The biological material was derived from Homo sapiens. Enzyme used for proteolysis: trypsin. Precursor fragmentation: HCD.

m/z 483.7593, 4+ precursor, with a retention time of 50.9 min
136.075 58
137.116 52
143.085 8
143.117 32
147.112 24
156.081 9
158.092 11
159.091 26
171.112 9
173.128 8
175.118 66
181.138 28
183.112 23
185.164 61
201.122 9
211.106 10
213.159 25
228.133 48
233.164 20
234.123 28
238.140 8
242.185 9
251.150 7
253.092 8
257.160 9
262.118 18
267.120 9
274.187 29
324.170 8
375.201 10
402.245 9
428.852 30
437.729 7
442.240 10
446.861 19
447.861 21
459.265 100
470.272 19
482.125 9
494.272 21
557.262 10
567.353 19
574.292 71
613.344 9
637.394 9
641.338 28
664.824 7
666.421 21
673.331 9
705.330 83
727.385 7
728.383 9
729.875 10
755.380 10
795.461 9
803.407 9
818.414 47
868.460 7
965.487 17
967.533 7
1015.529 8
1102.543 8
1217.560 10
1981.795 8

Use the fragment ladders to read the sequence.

The uncharged mass of the precursor at m/z 483.7593 (4+) is 1931.008 Da.

Take water plus a proton (19.018) as the start and read the y series from the C-terminus:
y1 175.118: +156.100 = R
y2 274.187: +99.069 = V
y3 402.245: +128.058 = Q
y4 459.265: +57.020 = G
y5 574.292: +115.027 = D
y6 705.330: +131.038 = M
y7 818.414: +113.084 = L/I
y8 965.487: +147.073 = F
y9 1102.543: +137.056 = H
y10 1217.560: +115.017 = D
Beyond the last y ion, up to the whole peptide (MH+): 714.46 = an unassigned stretch

Start at 1.007 (a proton) and follow the b series from the N-terminus:
b2 213.159: +212.152 = tentatively L/I + V, order unknown
b ion 967.533: +754.374 = an unassigned stretch

Between the cleavages of b 213.159 and y 1217.560, by the precursor mass: 502.30 = an unassigned stretch

Combined: [212.152 Da][502.30 Da]DHFLMDGQVR. These steps give only the mass of each gap. I and L are not distinguished.

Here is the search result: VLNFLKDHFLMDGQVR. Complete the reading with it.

VL weighs 212.152, for the gap of 212.152.
NFLK weighs 502.290, for the gap of 502.30.
Calculated mass 1931.009 Da; observed 1931.008 Da.

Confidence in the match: very strong
Fragment ions:
| m/z | ion |
|---|---|
| 459.27 | y4 |
| 705.33 | y6 |
| 574.29 | y5 |
| 175.12 | y1 |
| 185.16 | a2 |
| 228.13 | int LN |
| 818.41 | y7 |
| 274.19 | y2 |
| 234.12 | int NF-CO |
| 213.16 | b2 |
| 494.27 | int LKDH |
| 262.12 | int NF |
| 965.49 | y8 |
| 158.09 | y1-NH3 |
| 442.24 | y4-NH3 |
| 1217.56 | y10 |
| 729.88 | y12^2 |
| 375.20 | int LNF |
| 557.26 | y5-NH3 |
| 803.41 | y13^2 |
| 673.33 | y11^2 |
| 257.16 | y2-NH3 |
| 242.19 | int LK |
| 402.25 | y3 |
| 1102.54 | y9 |
| 253.09 | int DH |
| 967.53 | b8 |
| 664.82 | y11-NH3^2 |